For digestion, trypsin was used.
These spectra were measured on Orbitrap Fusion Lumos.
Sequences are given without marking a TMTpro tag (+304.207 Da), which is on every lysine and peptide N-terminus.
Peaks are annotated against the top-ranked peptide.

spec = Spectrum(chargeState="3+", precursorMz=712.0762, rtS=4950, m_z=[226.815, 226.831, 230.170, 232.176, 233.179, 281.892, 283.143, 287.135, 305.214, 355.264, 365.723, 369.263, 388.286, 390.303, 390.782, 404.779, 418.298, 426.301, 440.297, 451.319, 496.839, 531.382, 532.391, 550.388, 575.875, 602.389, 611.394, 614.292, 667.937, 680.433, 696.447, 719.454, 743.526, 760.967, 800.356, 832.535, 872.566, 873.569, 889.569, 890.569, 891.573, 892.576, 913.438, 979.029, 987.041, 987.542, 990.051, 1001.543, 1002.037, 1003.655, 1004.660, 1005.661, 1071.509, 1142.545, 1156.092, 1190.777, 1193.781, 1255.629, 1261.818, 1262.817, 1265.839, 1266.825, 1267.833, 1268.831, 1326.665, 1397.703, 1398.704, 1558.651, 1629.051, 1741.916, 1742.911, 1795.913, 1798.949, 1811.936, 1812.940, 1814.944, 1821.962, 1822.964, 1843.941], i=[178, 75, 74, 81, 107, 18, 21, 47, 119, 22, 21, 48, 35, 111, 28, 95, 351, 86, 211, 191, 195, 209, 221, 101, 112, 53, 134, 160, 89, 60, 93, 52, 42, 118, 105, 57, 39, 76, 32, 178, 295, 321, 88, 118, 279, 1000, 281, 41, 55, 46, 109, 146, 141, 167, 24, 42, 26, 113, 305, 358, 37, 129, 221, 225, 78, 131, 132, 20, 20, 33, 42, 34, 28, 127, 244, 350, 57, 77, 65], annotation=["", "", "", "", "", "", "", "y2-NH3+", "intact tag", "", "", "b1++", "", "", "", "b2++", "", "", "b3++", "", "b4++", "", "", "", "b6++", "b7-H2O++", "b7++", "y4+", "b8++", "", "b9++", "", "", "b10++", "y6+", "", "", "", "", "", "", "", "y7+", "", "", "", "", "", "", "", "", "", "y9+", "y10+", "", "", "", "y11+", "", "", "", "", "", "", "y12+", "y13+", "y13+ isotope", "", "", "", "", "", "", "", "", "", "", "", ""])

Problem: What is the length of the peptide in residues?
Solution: Its length is 14 residues.

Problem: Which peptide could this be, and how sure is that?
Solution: KAALASALGEYFER [very high]

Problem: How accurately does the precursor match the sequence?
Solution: Taking 712.0766 as the calculated m/z, the error equals -0.5 ppm.

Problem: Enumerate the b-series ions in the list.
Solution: b1, b2, b3, b4, b6, b7, b8, b9 and b10.

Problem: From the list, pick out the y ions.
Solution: y4, y6, y7, y9, y10, y11, y12 and y13.